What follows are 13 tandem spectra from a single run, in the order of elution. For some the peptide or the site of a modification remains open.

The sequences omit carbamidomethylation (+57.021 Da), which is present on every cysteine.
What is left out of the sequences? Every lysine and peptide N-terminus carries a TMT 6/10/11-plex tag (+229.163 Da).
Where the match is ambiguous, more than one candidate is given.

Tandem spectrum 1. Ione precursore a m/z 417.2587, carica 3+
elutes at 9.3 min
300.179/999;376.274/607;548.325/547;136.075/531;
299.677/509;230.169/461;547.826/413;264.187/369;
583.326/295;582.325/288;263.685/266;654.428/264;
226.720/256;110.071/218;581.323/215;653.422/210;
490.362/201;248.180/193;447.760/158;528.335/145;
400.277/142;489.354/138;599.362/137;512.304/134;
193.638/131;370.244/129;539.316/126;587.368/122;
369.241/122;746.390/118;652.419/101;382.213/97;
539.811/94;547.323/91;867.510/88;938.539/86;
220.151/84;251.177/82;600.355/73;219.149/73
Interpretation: unidentified
Precursor neutral mass: 1248.754 Da

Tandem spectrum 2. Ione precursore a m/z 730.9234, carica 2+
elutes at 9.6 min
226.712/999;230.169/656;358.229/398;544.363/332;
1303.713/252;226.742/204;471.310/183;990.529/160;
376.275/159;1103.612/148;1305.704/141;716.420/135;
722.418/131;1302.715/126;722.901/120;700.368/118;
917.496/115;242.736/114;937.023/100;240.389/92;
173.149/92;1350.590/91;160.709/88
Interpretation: QLSASNSPAK
Estimated confidence: 0.95
Calculated monoisotopic mass: 1459.8400 Da; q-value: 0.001; Precursor neutral mass: 1459.832 Da
Identified fragments: 376.28 y(1), 544.36 y(3), 990.53 y(8), 1103.61 y(9), 358.23 b(1), 471.31 b(2), 716.42 b(5), 917.50 b(7), 722.42 parent-NH3++, 230.17 tag ion

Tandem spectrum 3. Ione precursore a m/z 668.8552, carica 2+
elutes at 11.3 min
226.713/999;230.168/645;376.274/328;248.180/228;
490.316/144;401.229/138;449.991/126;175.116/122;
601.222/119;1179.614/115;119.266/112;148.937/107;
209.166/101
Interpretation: unidentified
Precursor neutral mass: 1335.696 Da

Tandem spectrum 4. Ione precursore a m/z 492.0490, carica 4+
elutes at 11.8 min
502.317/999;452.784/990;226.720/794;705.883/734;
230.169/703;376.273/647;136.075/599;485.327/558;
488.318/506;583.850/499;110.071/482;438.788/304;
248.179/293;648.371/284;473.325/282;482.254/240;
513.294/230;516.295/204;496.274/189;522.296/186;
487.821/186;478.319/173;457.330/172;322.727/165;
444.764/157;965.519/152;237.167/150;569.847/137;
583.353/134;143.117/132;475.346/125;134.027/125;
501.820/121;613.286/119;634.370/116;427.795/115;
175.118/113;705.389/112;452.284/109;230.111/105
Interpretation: not identified
Precursor neutral mass: 1964.167 Da

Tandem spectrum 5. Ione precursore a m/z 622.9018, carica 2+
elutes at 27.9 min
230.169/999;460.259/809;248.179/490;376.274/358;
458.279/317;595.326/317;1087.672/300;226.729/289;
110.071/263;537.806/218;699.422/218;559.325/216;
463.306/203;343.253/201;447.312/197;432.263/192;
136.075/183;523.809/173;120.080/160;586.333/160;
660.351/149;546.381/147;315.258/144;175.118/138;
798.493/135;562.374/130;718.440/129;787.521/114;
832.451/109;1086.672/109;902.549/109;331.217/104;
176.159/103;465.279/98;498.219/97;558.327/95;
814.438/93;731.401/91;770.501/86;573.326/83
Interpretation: none found
Precursor neutral mass: 1243.789 Da

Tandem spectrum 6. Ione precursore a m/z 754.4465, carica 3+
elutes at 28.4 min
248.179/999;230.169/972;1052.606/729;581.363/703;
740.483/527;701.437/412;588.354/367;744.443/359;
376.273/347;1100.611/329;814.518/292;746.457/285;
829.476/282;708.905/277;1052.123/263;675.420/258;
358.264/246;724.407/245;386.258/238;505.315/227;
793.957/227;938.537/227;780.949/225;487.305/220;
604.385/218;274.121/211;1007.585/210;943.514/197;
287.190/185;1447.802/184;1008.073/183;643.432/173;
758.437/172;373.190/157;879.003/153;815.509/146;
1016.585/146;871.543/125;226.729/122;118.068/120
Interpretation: GVTITIVTTPQNAGRFK
Estimated confidence: 0.80
Precursor neutral mass: 2260.318 Da
Identified fragments: 376.27 y(1), 1447.80 y(11), 724.41 y(11)++, 780.95 y(12)++, 938.54 y(15)++, 287.19 b(1), 386.26 b(2), 487.31 b(3), 701.44 b(5), 814.52 b(6), 879.00 y(14)-H2O++, 358.26 a(2), 230.17 tag ion, 815.51 b(6) iso1

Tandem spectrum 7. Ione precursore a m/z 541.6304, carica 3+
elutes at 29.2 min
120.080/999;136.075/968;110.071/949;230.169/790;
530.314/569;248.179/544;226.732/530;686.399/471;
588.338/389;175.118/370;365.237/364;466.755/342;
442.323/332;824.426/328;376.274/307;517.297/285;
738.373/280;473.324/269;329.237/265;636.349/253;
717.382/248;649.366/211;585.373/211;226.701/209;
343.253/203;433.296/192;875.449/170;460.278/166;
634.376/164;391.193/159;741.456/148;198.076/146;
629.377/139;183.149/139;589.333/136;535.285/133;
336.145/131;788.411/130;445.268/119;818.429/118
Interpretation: VMGAETGVITM(ox)LR
Estimated confidence: 0.85
Competing matches: VMGAETGVLTM(ox)LR [0.10]
Mass alone cannot separate the I and L versions.
Calculated monoisotopic mass: 1621.8734 Da; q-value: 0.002; Precursor neutral mass: 1621.869 Da
Identified fragments (top candidate): 175.12 y(1), 649.37 y(5), 329.24 b(1), 460.28 b(2), 517.30 b(3), 588.34 b(4), 717.38 b(5), 818.43 b(6), 875.45 b(7), 585.37 y(5)-CH4SO, 741.46 y(7)-CH4SO, 230.17 tag ion, 589.33 b(4) iso1

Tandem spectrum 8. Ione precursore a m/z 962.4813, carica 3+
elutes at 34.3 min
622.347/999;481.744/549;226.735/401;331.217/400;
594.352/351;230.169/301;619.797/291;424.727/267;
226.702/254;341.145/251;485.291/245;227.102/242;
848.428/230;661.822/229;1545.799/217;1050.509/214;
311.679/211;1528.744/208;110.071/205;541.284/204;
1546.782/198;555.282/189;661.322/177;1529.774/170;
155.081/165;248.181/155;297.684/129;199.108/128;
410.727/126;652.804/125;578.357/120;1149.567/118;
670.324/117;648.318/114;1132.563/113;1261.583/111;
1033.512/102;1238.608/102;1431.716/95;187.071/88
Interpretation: not identified
Precursor neutral mass: 2884.422 Da

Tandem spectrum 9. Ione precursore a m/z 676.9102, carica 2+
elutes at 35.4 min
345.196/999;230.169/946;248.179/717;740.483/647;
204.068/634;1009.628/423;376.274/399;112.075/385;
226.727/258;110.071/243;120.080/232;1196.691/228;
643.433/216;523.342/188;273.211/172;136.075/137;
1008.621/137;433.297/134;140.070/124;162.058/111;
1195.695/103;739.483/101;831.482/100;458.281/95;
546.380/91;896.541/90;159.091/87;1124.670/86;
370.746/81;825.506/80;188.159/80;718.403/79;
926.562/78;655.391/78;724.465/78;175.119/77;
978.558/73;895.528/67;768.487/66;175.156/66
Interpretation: DALTSFIK
Estimated confidence: 0.55
Precursor neutral mass: 1351.806 Da
Identified fragments: 376.27 y(1), 1008.62 y(7), 345.20 b(1), 120.08 immonium F, 230.17 tag ion

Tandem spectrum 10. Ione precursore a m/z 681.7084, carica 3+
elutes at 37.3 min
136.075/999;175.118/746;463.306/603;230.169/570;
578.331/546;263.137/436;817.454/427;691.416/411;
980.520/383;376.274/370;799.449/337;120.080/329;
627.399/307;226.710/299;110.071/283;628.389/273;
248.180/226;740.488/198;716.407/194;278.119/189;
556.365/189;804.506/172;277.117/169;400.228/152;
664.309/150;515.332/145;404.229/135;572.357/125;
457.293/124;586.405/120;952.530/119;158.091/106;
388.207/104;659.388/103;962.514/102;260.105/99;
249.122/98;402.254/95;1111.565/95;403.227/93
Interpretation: no peptide assigned
Precursor neutral mass: 2042.103 Da

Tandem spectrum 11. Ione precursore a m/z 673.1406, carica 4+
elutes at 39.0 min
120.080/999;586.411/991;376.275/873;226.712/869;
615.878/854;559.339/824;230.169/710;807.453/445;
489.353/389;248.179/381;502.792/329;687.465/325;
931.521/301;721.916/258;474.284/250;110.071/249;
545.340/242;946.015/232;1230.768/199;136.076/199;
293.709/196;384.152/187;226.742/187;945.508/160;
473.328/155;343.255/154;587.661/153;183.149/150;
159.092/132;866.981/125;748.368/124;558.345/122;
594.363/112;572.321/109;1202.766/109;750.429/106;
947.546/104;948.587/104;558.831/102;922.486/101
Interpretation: NLSLISFIRSVTGDEIEIPK
Estimated confidence: 0.85
Competing matches: RVPHLDGILPNGNFEITPLK as its M+1 isotope [0.10]
The fragments do not clearly separate these candidates.
Calculated monoisotopic mass: 2688.5468 Da; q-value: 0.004; Protein's organism: Arabidopsis thaliana; Precursor neutral mass: 2688.533 Da
Identified fragments (top candidate): 376.28 y(1), 473.33 y(2), 586.41 y(3), 293.71 y(3)++, 931.52 b(15)++, 120.08 immonium F, 230.17 tag ion

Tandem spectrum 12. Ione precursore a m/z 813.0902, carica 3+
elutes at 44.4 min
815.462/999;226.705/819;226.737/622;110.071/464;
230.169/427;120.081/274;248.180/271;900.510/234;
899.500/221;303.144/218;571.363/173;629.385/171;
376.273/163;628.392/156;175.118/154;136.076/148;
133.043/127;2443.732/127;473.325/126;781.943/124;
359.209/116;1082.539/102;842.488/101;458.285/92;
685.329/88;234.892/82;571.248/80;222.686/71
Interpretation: no confident match
Precursor neutral mass: 2436.249 Da

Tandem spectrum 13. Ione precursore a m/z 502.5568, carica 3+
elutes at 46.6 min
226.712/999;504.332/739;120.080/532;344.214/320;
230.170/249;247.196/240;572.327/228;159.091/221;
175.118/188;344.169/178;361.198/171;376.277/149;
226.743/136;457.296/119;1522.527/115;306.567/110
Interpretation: no reliable match
Precursor neutral mass: 1504.649 Da

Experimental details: Sampled organism(s): Arabidopsis thaliana. The sample: material: whole seedlings. Cleaved with trypsin. Which instrument and fragmentation? Q Exactive and HCD.